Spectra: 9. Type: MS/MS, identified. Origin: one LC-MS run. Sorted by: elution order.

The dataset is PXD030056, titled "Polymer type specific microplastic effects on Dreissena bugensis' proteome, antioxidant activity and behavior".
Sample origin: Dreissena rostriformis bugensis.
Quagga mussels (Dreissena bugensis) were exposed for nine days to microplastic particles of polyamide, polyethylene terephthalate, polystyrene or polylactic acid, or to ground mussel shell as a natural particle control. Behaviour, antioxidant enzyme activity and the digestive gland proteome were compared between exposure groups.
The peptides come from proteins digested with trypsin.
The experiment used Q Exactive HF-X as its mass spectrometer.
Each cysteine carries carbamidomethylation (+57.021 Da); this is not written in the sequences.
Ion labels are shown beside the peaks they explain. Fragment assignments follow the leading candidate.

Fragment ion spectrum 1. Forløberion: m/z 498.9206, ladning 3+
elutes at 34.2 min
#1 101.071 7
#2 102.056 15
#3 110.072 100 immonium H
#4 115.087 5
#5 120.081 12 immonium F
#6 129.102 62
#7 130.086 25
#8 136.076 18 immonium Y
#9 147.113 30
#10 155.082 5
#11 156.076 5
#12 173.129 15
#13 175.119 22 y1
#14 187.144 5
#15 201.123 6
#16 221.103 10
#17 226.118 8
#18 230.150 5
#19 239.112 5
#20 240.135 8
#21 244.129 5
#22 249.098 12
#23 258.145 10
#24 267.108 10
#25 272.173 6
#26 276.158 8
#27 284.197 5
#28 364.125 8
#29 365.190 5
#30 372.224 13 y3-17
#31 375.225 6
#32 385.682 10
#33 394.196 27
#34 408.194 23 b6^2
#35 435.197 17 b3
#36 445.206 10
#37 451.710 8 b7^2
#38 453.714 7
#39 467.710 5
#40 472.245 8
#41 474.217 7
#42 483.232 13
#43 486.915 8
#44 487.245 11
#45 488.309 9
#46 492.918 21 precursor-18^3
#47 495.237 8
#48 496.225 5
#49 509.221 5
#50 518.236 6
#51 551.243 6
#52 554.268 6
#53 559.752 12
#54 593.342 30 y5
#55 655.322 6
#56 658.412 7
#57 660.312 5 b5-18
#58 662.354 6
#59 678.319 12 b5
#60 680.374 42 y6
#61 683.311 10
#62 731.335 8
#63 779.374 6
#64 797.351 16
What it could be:
1. RYDKDHSGFLTR, probability 90%
Theoretical neutral mass: 1493.7375 Da

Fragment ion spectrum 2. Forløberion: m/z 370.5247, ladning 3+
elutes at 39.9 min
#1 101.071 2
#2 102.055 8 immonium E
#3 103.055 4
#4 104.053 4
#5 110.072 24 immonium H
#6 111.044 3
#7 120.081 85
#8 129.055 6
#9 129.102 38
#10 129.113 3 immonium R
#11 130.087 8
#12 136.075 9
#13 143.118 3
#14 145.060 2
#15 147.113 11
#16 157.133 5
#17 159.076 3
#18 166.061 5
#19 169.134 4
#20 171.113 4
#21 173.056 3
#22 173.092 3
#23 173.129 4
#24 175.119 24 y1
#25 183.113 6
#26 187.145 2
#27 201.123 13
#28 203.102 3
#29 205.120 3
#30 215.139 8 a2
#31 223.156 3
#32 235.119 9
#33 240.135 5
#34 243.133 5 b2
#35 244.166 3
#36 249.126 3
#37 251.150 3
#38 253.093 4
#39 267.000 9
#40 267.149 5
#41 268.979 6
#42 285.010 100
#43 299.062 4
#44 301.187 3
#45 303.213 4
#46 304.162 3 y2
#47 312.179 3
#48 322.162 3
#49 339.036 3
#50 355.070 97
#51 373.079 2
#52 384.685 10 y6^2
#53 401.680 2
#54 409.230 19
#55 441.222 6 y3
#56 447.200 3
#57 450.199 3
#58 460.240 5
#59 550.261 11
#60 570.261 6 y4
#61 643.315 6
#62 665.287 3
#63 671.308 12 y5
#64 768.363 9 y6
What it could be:
1. IEVPTEHER, probability 99%
Theoretical neutral mass: 1108.5513 Da

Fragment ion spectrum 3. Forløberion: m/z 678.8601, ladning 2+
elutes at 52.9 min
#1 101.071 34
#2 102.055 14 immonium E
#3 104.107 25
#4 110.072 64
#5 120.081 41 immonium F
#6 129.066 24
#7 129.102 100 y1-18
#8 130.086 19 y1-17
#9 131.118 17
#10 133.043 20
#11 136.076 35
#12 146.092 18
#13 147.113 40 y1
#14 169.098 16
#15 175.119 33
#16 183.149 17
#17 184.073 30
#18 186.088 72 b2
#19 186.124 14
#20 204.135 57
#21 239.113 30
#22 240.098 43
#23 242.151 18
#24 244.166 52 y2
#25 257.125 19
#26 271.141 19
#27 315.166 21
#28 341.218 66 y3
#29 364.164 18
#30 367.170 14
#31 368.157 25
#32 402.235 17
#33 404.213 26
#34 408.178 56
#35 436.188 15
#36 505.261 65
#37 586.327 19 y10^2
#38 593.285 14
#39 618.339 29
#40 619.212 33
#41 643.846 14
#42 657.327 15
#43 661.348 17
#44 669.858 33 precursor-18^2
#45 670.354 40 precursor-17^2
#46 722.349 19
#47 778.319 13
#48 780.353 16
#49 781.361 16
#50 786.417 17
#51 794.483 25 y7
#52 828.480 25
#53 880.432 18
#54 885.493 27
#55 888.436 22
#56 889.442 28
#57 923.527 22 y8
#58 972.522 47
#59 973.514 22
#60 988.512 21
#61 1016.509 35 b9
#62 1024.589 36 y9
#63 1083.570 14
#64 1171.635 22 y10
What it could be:
1. ANFTEVRPTPPK, probability 90%
Theoretical neutral mass: 1355.7197 Da

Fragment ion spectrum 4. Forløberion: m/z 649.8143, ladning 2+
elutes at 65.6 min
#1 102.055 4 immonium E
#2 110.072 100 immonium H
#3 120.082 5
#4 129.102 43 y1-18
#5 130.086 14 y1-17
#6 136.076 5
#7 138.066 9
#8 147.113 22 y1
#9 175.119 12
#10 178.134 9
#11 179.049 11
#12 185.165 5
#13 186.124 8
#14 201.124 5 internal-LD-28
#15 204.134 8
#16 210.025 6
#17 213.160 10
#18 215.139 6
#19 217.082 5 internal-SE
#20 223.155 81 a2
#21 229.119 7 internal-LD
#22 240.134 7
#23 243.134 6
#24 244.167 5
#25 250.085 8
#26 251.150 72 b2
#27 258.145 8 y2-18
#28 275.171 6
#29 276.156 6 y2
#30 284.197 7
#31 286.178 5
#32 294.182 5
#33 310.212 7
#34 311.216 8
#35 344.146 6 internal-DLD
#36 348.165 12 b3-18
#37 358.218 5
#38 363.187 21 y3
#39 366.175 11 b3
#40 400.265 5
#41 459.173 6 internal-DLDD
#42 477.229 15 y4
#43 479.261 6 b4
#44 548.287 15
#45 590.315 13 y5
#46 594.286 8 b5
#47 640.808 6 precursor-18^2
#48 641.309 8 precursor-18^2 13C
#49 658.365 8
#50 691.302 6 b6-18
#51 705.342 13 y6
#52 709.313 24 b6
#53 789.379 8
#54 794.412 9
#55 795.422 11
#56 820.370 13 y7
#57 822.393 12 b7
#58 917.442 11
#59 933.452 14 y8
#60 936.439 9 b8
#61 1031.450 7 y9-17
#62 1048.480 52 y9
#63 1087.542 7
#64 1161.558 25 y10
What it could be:
1. HLDLDDLNSEK, probability 99%
Theoretical neutral mass: 1297.6150 Da

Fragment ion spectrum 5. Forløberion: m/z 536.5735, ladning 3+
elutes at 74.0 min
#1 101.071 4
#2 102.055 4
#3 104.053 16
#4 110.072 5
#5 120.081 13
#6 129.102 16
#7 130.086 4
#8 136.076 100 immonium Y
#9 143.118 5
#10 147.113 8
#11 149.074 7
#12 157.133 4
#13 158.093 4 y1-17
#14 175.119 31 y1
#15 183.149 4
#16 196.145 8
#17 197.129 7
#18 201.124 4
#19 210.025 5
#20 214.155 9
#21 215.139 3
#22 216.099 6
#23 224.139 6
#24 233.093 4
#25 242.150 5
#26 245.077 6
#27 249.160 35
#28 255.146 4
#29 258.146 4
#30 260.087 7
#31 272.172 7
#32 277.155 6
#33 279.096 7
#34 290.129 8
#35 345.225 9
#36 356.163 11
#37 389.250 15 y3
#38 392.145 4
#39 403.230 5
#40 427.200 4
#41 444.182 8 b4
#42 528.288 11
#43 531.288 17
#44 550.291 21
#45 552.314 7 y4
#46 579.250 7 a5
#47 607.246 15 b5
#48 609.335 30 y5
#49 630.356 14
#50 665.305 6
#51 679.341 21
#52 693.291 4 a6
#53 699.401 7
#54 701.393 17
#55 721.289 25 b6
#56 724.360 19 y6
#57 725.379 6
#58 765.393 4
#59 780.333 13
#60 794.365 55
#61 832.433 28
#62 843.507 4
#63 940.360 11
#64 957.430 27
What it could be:
1. DRDGYNYDGYTLR, probability 99%
Theoretical neutral mass: 1606.7012 Da
Likely also present: QLMAVADVAR [z=2] - 242.150 b2, 345.225 y3, 531.288 y5, 630.356 y6, 701.393 y7, 832.433 y8

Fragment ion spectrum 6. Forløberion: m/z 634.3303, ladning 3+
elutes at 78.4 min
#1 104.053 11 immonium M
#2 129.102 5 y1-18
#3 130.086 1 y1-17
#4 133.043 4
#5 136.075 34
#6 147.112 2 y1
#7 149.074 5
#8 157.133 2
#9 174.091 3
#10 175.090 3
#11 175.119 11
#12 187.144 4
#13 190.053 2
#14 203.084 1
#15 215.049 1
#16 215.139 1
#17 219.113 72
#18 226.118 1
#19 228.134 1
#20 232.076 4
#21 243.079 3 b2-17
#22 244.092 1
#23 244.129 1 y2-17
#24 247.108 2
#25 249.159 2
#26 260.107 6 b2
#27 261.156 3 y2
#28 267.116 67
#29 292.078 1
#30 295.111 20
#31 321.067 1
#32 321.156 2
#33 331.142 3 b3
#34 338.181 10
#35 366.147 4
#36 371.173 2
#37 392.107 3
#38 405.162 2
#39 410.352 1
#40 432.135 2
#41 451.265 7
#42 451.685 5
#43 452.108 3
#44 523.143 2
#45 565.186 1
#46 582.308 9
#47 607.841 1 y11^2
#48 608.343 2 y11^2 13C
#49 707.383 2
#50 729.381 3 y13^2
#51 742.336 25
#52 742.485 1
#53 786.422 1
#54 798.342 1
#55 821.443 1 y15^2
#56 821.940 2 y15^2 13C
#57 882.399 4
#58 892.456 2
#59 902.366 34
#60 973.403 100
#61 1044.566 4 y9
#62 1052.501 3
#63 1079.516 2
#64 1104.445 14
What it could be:
1. MQALNEGLGQDKIELNK, probability 90%
Theoretical neutral mass: 1899.9724 Da

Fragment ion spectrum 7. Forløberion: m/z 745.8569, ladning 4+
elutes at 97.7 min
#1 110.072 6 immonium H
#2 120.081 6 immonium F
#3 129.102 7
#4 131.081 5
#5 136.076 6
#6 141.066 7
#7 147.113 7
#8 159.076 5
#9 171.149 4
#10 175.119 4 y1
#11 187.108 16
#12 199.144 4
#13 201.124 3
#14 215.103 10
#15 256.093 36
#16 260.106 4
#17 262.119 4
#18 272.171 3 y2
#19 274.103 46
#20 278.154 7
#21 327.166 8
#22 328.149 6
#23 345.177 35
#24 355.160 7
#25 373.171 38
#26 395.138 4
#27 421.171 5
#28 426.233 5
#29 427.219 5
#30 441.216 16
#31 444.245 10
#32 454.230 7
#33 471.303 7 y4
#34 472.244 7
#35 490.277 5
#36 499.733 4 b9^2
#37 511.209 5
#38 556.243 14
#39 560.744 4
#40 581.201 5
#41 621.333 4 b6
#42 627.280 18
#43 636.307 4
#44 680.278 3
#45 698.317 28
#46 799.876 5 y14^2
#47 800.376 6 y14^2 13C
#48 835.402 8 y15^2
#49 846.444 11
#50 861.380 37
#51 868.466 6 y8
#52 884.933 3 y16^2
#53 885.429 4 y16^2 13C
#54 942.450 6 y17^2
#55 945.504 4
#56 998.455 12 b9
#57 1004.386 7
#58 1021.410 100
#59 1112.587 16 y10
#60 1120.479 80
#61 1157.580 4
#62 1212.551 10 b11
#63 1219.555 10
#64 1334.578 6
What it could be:
1. LIEHGAFDDVDVAMMSHPFPANDAKPR, probability 90%
Theoretical neutral mass: 2979.4007 Da

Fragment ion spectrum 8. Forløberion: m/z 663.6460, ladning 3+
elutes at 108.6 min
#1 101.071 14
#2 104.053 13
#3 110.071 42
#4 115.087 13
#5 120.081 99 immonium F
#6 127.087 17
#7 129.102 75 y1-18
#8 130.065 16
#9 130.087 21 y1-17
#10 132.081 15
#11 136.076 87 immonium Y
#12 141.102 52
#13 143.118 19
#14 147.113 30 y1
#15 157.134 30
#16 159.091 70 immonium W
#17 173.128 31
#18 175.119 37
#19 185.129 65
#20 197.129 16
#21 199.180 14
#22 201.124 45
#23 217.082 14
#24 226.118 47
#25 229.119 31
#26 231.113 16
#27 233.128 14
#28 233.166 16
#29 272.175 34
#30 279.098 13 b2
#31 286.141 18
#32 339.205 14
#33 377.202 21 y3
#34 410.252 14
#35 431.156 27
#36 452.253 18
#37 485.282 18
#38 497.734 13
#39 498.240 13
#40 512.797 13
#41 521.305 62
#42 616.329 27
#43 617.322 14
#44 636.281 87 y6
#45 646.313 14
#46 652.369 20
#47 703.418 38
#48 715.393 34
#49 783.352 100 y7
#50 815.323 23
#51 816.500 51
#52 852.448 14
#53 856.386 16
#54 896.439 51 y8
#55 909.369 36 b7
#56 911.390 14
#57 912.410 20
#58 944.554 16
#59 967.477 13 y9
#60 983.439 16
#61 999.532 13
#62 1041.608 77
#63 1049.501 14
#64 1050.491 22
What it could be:
1. YDWKDSNLALFGSDTEK, probability 99%
Theoretical neutral mass: 1987.9163 Da

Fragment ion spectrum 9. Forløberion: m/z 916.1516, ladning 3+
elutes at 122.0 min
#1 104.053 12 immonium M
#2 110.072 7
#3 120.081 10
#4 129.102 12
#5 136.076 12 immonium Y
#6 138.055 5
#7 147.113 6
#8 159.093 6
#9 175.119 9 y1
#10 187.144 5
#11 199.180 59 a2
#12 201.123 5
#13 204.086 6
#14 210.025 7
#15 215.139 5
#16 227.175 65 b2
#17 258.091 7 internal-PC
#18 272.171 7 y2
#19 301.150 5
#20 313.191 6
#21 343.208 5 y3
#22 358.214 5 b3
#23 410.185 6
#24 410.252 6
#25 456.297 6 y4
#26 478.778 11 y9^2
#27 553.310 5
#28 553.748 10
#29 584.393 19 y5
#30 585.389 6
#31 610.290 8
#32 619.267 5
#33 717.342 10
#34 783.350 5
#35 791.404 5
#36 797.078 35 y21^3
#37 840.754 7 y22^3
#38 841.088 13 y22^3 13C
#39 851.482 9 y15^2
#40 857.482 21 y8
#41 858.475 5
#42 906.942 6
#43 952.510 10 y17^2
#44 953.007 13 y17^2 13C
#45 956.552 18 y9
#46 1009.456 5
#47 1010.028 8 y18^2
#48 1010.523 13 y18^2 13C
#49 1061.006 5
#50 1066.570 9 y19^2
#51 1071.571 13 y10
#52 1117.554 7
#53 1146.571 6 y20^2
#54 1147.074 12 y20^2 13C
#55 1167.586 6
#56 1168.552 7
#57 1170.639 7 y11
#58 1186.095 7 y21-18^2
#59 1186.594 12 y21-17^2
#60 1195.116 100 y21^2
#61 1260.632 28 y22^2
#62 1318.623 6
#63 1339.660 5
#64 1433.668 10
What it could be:
1. LIMPCLDSDRIYVVDVGTDKLAPR, probability 99%
Theoretical neutral mass: 2745.4194 Da